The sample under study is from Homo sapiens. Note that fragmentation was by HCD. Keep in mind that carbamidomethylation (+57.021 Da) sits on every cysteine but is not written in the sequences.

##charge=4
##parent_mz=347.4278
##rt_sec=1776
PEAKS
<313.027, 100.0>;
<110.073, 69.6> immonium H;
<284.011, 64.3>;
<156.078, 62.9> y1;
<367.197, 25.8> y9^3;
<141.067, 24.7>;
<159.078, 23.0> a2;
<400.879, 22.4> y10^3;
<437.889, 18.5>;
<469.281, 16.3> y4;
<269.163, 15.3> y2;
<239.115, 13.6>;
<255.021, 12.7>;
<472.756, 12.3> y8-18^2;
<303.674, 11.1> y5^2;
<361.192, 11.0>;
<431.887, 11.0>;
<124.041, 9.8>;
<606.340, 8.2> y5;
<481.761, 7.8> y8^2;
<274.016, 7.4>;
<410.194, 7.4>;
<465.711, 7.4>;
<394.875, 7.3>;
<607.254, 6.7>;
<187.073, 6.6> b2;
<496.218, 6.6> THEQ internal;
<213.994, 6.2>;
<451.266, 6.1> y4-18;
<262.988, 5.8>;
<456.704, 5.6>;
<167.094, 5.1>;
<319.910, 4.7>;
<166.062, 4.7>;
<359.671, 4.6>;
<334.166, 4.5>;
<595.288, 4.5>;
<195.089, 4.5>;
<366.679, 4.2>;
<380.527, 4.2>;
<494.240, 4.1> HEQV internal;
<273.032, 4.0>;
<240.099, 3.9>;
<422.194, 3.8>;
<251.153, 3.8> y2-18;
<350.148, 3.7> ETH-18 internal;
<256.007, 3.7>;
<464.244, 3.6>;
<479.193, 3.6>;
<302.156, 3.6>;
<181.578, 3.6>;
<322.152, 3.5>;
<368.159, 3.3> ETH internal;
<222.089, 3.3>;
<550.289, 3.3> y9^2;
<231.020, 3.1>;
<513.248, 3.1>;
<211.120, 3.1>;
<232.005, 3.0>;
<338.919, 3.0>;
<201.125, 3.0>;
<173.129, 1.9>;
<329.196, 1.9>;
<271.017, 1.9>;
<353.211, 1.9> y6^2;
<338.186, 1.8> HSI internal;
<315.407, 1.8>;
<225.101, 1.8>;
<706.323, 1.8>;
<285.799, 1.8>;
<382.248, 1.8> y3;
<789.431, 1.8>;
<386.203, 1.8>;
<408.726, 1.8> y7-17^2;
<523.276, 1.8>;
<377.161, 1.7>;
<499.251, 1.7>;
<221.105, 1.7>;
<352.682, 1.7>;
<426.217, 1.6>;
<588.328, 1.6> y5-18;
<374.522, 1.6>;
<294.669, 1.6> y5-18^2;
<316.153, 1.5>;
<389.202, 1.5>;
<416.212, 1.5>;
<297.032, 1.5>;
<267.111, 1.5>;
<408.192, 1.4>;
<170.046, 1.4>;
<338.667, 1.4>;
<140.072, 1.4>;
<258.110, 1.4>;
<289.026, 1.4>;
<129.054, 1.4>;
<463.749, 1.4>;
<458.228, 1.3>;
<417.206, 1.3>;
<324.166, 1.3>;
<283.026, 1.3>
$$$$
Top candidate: GETHEQVHSILH
Certainty: confident
Other possibilities: none close
PTMs: none
Monoisotopic mass: 1385.6688 Da
Error: +9.6 ppm
Share of listed intensity explained: 41%
Protein match: Heparin cofactor 2 (SERPIND1, P05546)
Taxon: Homo sapiens
Observed mass: 1385.682 Da